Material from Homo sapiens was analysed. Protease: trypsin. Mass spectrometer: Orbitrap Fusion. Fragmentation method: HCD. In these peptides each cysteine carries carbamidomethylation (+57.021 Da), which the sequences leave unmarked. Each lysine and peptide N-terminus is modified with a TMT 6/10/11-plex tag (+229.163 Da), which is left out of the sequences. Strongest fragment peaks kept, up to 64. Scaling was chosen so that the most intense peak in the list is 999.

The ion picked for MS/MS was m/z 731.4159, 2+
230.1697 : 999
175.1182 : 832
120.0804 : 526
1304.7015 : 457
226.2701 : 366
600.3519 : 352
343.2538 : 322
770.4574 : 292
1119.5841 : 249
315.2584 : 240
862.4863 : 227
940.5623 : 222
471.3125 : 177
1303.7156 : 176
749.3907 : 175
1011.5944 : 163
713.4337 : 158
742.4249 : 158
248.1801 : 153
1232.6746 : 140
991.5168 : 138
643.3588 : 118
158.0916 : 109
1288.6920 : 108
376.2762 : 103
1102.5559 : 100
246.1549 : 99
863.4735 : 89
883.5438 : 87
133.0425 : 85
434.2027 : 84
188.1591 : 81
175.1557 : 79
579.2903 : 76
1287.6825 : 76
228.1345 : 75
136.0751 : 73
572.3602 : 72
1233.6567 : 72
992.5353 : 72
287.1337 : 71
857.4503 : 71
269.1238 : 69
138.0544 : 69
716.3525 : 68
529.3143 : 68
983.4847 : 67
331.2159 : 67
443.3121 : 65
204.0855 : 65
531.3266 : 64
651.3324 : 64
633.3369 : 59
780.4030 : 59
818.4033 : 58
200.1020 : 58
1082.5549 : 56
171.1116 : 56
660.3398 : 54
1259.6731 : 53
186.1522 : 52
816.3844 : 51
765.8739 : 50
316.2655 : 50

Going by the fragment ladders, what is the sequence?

Precursor at m/z 731.4159 and 2+, hence neutral mass 1460.817 Da.

The y series goes from the C-terminus, and its starting value is water plus a proton (19.018):
y1 175.1182: +156.1004 = R
y 579.2903: +404.1721 = an open gap
y 749.3907: +170.1004 = perhaps A + V, or G + L/I (order unknown)
y 862.4863: +113.0956 = L/I
y 991.5168: +129.0305 = E
y 1119.5841: +128.0673 = Q
The whole peptide (MH+) lies 342.24 above the last y ion, matching L/I with the terminal +229.16

b ions, from the N-terminus, starting at a proton (1.007):
b1 343.2538: +342.2465 = L/I with the terminal +229.16
b2 471.3125: +128.0587 = Q
b3 600.3519: +129.0394 = E
b4 713.4337: +113.0818 = L/I
b5 770.4574: +57.0237 = G
b6 883.5438: +113.0864 = L/I
b7 940.5623: +57.0185 = G
b8 1011.5944: +71.0321 = A
Whole peptide (MH+, less water) minus the last b ion: 432.22 = an open gap

Between the cleavages of b 1011.5944 and y 175.1182, by the precursor mass: 276.12 = perhaps E + F (order unknown)

The steps fix LQELGLGA<276.12>R, where a mass stands for residues that they leave open. Read L as L or I.

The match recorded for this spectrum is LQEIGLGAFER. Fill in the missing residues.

FE accounts for the 276.12 gap (calc. 276.111).
Its calculated mass is 1460.819 Da, and the precursor gives 1460.817.

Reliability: secure, 99%
Assignments:
120.0804 → Imm-F
158.0916 → y1-17
171.1116 → int IG
175.1182 → y1
228.1345 → int GLG
230.1697 → whole tag
287.1337 → y2-17
315.2584 → a1
343.2538 → b1
434.2027 → y3-17
443.3121 → a2
471.3125 → b2
572.3602 → a3
579.2903 → y5
600.3519 → b3
713.4337 → b4
749.3907 → y7
770.4574 → b5
862.4863 → y8
883.5438 → b6
940.5623 → b7
991.5168 → y9
1011.5944 → b8
1102.5559 → y10-17
1119.5841 → y10